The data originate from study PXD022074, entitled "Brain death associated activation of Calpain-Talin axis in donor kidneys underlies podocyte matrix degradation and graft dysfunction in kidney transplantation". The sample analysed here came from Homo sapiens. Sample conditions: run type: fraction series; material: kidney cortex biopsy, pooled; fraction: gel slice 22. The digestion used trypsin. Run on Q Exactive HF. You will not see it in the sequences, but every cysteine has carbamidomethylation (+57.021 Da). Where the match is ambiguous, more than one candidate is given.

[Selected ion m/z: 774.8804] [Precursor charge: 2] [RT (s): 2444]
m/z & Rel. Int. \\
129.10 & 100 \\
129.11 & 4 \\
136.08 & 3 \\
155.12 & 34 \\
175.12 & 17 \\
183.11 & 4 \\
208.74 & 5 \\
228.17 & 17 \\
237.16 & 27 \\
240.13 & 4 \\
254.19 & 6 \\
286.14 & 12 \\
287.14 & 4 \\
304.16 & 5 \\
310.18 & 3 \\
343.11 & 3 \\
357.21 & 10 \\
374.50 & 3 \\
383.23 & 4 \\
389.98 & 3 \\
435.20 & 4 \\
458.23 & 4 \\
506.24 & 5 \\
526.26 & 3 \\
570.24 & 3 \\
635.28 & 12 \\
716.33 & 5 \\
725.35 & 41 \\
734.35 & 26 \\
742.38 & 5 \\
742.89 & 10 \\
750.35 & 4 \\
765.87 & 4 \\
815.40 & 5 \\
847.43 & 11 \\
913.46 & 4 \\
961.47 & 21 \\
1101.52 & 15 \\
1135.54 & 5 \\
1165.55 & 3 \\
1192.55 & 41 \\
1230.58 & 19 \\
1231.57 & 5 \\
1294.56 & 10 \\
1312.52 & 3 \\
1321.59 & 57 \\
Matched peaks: none made
Match: not identified
Precursor neutral mass: 1547.746 Da